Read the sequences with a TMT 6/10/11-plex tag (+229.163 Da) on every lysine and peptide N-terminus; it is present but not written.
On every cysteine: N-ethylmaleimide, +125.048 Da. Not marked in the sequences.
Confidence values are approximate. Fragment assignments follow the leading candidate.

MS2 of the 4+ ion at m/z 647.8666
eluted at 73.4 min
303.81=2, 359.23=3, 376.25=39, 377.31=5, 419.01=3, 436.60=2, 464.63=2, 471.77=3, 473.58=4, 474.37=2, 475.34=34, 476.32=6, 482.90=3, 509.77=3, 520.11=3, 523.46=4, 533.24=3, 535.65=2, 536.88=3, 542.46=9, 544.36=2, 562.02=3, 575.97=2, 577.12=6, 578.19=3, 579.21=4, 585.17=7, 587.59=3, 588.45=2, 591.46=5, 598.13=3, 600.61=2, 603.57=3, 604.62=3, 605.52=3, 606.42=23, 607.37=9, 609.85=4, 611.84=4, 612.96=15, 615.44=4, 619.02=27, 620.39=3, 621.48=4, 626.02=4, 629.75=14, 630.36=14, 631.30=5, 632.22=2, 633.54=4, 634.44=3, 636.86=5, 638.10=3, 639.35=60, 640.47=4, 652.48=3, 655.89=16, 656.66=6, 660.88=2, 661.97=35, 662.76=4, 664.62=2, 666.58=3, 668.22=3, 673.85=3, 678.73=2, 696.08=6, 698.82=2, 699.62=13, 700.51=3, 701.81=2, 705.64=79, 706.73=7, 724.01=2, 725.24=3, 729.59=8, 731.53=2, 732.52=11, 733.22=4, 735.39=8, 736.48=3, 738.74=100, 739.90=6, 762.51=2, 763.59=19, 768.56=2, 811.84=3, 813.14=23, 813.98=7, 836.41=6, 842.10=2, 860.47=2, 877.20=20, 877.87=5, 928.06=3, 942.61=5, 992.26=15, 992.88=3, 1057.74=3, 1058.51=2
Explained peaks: y1 = 376.25; y2 = 475.34; y3 = 606.42; b13++ = 813.14; b14++ = 877.20; b12++ = 763.59; b16++ = 992.26; b9++ = 629.75; y3 M+1 = 607.37; y4 = 735.39; y2 M+1 = 476.32; y5 = 836.41; y1 M+1 = 377.31; y4 M+1 = 736.48
Shortlist:
* HGVSYVSLWPGLVQTEMVK: 99%
Modifications: only the fixed ones
Molecular formula: C114[13C]8H192N26[15N]2O31S
Theoretical neutral mass: 2587.4238 Da
Precursor mass error: +5.2 ppm
Intensity explained: 26%
Bonds covered: 8 of 18
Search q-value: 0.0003
Species: Mus musculus
Neutral mass: 2587.437 Da

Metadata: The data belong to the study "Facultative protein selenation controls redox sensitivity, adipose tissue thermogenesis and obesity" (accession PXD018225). The sample was prepared from Mus musculus. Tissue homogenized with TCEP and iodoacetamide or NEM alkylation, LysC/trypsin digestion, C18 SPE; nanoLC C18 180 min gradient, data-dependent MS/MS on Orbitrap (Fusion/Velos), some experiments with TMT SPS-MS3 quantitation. Digestion protease: trypsin. Instrument: LTQ Orbitrap Velos (fragmentation by CID). Expect fragment mass errors of up to 0.5 m/z.